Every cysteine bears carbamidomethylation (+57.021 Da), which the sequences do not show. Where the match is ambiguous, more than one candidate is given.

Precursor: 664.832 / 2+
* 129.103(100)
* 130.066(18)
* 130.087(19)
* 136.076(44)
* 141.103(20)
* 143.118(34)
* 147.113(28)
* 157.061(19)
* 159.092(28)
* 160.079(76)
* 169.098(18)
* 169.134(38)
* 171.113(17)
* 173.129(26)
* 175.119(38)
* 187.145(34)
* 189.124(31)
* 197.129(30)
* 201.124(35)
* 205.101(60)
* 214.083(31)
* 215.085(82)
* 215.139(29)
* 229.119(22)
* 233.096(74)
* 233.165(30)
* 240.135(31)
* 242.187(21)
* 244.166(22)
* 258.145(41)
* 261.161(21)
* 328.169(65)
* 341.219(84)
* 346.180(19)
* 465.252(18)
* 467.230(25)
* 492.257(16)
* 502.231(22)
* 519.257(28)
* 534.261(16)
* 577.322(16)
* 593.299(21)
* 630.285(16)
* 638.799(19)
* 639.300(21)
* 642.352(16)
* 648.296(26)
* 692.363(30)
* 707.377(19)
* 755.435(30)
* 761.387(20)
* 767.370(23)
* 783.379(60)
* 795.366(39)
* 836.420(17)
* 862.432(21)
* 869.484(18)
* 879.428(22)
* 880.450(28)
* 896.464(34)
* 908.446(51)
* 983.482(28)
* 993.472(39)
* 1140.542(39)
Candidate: MTIFEKENFIG
Chance of being right: 99%
Modified residues: none | Calculated mass: 1327.6482 Da | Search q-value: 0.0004 | Protein match: Beta-crystallin A3 (CRYBA1, P05813) | Position in protein: 126-136 | Measured neutral mass: 1327.649 Da | Termini: one end was not made by the enzyme
Interpreted peaks: y2 = 189.124; y6 = 707.377; y7 = 836.420; y8 = 983.482; b2 = 233.096; b3 = 346.180; b7 = 879.428; b8 = 993.472; b9 = 1140.542; y2-H2O = 171.113; b2-H2O = 215.085; b3-H2O = 328.169; a2 = 205.101; internal KENF = 519.257; internal FEKE = 534.261

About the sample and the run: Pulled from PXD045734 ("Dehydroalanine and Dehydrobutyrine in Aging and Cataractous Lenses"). Sample from Homo sapiens. Conditions of this sample: material: lens fiber cells; extract: urea-insoluble fraction. Digested with trypsin. The spectra come from Q Exactive, and fragmentation was by HCD.